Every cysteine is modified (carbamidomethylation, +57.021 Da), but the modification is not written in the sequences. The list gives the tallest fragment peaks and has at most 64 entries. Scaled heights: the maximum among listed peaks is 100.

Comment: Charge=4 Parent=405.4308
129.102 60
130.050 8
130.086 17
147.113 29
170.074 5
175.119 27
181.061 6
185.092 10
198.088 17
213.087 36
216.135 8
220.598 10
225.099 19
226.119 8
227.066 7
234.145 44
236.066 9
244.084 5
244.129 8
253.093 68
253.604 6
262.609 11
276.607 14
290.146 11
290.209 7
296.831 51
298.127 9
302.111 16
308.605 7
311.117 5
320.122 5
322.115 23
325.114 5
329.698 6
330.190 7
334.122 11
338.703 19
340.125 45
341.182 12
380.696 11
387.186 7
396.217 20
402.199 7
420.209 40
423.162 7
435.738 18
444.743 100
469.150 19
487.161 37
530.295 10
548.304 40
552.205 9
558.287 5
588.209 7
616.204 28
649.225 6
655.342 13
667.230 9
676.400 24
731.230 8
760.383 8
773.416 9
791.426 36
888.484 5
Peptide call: DHSM(+15.99)EDPDKKGESK
Estimated confidence: very high, 99%
Not ruled out: -
Precursor mass error: +0.0 ppm
Bonds covered: 11 of 13
Protein match: (E3-independent) E2 ubiquitin-conjugating enzyme (UBE2O, Q9C0C9)
Neutral mass: 1617.694 Da
Order not fixed by the main ion series: D1-H2, G11-E12
Interpreted peaks: 129.10 = y1-18, 130.09 = y1-17, 147.11 = y1, 185.09 = int DP-28, 213.09 = int DP, 216.14 = y2-18, 225.10 = a2, 234.15 = y2, 244.08 = b4(2+), 244.13 = int DK, 253.09 = b2, 296.83 = y8(3+), 308.61 = b5(2+), 322.12 = b3-18, 329.70 = y6-18(2+), 330.19 = y6-17(2+), 338.70 = y6(2+), 340.13 = b3, 341.18 = int PDK, 396.22 = y7(2+), 402.20 = y4-18, 420.21 = y4, 423.16 = b4-64, 435.74 = y8-18(2+), 444.74 = y8(2+), 469.15 = b4-18, 487.16 = b4, 530.30 = y5-18, 548.30 = y5, 552.21 = b5-64, 588.21 = a5, 616.20 = b5, 655.34 = int PDKKGE, 667.23 = b6-64, 676.40 = y6, 731.23 = b6, 773.42 = y7-18, 791.43 = y7, 888.48 = y8

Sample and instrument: Source organism: Homo sapiens. Conditions of this sample: clinical group: histologically normal; time: adult; material: natural killer cells; extract: SDS-PAGE gel protein fractionation; method: gel fractionation, LTQ Orbitrap Elite; fraction: 05. Proteins were subjected to digestion with trypsin. Spectra were acquired by HCD fragmentation.